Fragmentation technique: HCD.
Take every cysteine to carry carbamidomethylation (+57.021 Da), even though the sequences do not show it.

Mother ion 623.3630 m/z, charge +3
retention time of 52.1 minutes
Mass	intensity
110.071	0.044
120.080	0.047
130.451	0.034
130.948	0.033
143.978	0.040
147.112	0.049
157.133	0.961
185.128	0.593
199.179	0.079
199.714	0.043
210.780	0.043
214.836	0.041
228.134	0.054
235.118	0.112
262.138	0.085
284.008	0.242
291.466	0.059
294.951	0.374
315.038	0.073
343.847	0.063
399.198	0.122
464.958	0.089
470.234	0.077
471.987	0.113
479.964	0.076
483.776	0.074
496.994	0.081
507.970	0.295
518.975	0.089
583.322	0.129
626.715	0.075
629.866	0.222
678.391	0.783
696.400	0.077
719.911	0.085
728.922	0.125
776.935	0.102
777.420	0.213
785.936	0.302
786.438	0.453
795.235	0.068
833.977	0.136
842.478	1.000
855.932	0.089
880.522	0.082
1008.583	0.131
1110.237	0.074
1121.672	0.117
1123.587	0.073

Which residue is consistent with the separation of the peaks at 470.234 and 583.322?
Difference 113.088, in line with leucine or isoleucine (L/I) (residue mass 113.084).

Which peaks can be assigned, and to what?
147.112 y1, 262.138 y2, 399.198 y3, 470.234 y4, 583.322 y5, 696.400 y6, 880.522 y8, 1008.583 y9, 1121.672 y10, 629.866 y11^2, 678.391 y12^2, 728.922 y13^2, 785.936 y14^2, 842.478 y15^2, 185.128 b2, 719.911 y13-18^2, 776.935 y14-18^2, 777.420 y14-17^2, 157.133 a2, 228.134 int(LN), 235.118 int(PH), 110.071 immonium H, 786.438 y14^2 iso1

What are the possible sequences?
ALLNTPHIQALLLAHDK, probability 99%

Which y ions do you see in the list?
y1, y2, y3, y4, y5, y6, y8, y9, y10, y11, y12, y13, y14 and y15.

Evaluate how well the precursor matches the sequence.
The error is -0.4 ppm relative to the theoretical m/z of 623.3633.